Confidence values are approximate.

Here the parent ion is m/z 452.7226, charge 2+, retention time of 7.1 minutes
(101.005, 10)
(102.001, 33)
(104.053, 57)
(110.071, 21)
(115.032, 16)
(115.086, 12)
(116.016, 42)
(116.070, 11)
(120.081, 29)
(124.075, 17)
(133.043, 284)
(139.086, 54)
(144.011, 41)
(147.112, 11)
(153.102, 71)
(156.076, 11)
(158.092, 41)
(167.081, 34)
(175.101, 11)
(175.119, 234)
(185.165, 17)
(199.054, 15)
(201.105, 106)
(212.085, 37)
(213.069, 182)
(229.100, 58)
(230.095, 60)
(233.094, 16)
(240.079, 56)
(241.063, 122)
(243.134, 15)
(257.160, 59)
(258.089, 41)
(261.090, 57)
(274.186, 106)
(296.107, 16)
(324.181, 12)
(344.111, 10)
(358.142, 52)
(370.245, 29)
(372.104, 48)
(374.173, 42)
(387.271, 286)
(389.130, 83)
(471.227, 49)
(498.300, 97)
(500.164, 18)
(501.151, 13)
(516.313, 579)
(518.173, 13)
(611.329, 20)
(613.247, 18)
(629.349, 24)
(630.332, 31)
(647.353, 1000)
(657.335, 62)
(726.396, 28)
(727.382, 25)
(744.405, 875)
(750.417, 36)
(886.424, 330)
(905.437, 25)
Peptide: C[+57.0215]PMELVR
Probability correct: 99%
Elemental formula: C37H65N11O11S2; Error: +0.0 ppm; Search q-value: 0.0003; Neutral mass: 903.431 Da
Interpreted peaks:
mz,ion
175.12,y1
274.19,y2
387.27,y3
516.31,y4
647.35,y5
324.18,y5++
744.41,y6
258.09,b2
389.13,b3
518.17,b4
158.09,y1-NH3
257.16,y2-NH3
370.25,y3-NH3
498.30,y4-H2O
630.33,y5-NH3
726.40,y6-H2O
727.38,y6-NH3
240.08,b2-H2O
500.16,b4-H2O
613.25,b5-H2O
133.04,a1
230.10,a2
201.11,internal-PM-CO
229.10,internal-PM
233.09,internal-ME-CO
243.13,internal-EL
261.09,internal-ME
358.14,internal-PME
374.17,internal-MEL
471.23,internal-PMEL
104.05,Imm-M

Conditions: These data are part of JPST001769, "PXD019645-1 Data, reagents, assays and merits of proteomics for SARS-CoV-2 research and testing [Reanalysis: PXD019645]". Digest: trypsin. For these measurements the instrument was Orbitrap Fusion Lumos.